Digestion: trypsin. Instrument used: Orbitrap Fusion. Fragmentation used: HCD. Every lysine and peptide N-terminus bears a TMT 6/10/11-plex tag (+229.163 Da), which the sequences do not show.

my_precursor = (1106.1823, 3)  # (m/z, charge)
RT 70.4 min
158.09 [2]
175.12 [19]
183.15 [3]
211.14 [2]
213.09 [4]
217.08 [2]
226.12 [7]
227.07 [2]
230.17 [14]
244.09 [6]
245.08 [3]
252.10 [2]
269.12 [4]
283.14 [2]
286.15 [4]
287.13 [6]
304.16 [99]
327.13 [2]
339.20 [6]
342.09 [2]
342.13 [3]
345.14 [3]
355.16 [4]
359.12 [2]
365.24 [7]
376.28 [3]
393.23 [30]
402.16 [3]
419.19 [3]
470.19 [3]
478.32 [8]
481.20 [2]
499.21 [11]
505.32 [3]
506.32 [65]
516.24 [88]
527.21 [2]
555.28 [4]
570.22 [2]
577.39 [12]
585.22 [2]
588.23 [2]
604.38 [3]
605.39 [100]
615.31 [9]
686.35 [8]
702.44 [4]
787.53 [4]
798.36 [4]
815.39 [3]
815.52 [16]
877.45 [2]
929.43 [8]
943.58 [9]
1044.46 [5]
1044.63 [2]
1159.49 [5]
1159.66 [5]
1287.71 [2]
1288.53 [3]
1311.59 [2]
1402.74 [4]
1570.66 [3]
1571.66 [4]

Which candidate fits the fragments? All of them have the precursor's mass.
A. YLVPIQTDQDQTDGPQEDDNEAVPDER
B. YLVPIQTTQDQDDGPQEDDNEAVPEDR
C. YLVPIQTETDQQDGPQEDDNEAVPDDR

Select A (YLVPIQTDQDQTDGPQEDDNEAVPDER). Looking at matched b and y ions, we get 22 for A, 18 for B and 8 for C.

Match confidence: 99%
What each peak is: y1-NH3+ (158.09), y1+ (175.12), int PI-CO (183.15), int PI (211.14), int PD (213.09), int TD (217.08), int PQ (226.12), int ED-H2O (227.07), tag ion (230.17), int DQ (244.09), int ED (245.08), int GPQ (283.14), y2-H2O+ (286.15), y2-NH3+ (287.13), y2+ (304.16), int QTD-H2O (327.13), int PIQ (339.20), int PDE (342.13), int QTD (345.14), int PQE (355.16), int DQD (359.12), a1+ (365.24), b1+ (393.23), y3-NH3+ (402.16), y3+ (419.19), int PQED (470.19), a2+ (478.32), y4-NH3+ (499.21), b2+ (506.32), y4+ (516.24), int PIQTD (555.28), a3+ (577.39), int PQEDD (585.22), b3+ (605.39), y5+ (615.31), y6+ (686.35), b4+ (702.44), a5+ (787.53), y7-NH3+ (798.36), y7+ (815.39), b5+ (815.52), y8+ (929.43), b6+ (943.58), y9+ (1044.46), b7+ (1044.63), y10+ (1159.49), b8+ (1159.66), b9+ (1287.71), y11+ (1288.53), b10+ (1402.74), y14+ (1570.66), y14+ iso1 (1571.66)